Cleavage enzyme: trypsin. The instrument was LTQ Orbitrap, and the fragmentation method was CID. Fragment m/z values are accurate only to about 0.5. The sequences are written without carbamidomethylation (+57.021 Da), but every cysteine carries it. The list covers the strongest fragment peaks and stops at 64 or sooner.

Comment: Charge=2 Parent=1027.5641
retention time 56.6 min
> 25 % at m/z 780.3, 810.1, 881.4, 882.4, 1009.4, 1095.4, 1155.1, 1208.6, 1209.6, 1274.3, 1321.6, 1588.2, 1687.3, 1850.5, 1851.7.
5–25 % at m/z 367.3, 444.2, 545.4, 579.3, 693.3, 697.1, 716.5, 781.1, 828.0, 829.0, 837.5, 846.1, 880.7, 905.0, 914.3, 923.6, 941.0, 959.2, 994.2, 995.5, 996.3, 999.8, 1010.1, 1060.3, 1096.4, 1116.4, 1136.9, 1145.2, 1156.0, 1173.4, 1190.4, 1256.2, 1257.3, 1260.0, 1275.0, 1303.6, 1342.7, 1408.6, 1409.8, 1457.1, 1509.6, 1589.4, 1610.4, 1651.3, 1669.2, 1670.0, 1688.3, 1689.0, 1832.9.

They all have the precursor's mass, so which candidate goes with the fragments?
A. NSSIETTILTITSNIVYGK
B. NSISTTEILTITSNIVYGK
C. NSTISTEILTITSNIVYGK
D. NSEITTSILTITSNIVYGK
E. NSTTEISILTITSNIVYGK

Best fit: D
Matched b and y ions per candidate: 16 for A, 16 for B, 16 for C, 20 for D and 18 for E.

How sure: 0.99
Assignments:
y8 881.4
y10 1095.4
y11 1208.6
y7 780.3
y8 13C 882.4
y11 13C 1209.6
y12 1321.6
b12 1274.3
y6 693.3
b9 959.2
y13 1408.6
y13 13C 1409.8
y9 994.2
b11 1173.4
y14 1509.6
y10 13C 1096.4
b8 846.1
b4 444.2
y12-H2O 1303.6
b10 1060.3
y7 13C 781.1
b17-H2O 1832.9
y5 579.3